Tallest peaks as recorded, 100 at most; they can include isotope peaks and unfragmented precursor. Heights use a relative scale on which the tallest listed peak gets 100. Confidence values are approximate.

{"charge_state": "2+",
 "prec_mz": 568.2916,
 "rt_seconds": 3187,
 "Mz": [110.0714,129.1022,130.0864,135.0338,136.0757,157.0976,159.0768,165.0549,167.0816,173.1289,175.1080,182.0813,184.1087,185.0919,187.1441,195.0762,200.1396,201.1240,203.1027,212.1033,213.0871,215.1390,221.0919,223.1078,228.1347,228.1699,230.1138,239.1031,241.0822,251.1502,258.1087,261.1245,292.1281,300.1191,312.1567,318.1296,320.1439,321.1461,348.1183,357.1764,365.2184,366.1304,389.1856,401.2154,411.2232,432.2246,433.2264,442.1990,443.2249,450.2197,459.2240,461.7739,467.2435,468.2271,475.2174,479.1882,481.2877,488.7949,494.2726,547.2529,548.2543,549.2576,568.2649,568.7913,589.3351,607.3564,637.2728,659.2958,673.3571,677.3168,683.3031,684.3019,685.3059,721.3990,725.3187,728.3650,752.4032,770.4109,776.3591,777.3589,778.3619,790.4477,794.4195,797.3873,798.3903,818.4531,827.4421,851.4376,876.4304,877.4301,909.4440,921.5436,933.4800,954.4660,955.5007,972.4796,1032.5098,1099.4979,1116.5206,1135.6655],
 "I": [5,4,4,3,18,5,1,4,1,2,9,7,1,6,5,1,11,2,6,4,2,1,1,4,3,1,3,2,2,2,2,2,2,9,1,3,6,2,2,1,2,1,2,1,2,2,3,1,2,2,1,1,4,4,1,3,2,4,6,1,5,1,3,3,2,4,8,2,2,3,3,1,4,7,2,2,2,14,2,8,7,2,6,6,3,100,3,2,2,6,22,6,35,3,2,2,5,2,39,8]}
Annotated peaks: 182.08 = y1+ +Y, 239.10 = y2+ +G, 494.27 = y4+ +RV, 607.36 = y5+ +I, 721.40 = y6+ +N, 818.45 = y7+ +P, 933.48 = y8+ +D, 467.24 = y8++, 203.10 = b2+ +TT, 318.13 = b3+ +D, 221.09 = y2-H2O+, 401.22 = y7-NH3++, 185.09 = b2-H2O+, 300.12 = b3-H2O+, 175.11 = a2+, 129.10 = int VG-CO, 157.10 = int VG, 184.11 = int PN-CO, 200.14 = int NI-CO, 212.10 = int PN, 213.09 = int DP, 228.13 = int NI, 481.29 = int PNIR, 136.08 = immonium Y
Candidate: TTDPNIRVGY
Match confidence: 99%
Mods: none | Elemental formula: C49H78N14O17 | Monoisotopic mass: 1134.5669 Da | Bond coverage: 7 of 9 | Protein: Hepatocyte growth factor (HGF, P14210) | Position in protein: 367-376 | Species: Homo sapiens | Observed mass: 1134.569 Da | Order not shown by the fragments: R7-V8
Another precursor seems to contribute: QEVTQDLHY/2 at m/z 566.77, with 258.11 = b2+, 357.18 = b3+, 432.22 = y3+, 547.25 = y4+, 776.36 = y6+

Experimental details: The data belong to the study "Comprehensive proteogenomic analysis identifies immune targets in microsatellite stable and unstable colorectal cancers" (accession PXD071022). Source species: Homo sapiens. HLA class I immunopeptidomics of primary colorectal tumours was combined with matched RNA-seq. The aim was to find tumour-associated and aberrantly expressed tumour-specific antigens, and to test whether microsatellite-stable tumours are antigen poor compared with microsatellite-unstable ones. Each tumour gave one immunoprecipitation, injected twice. Conditions of this sample: material: primary tumor tissue (colon); clinical group: colorectal signet ring cell carcinoma; extract: HLA class I peptides (W6/32 immunoprecipitation). Measurement was carried out with no protease digestion. Acquisition instrument: Orbitrap Ascend.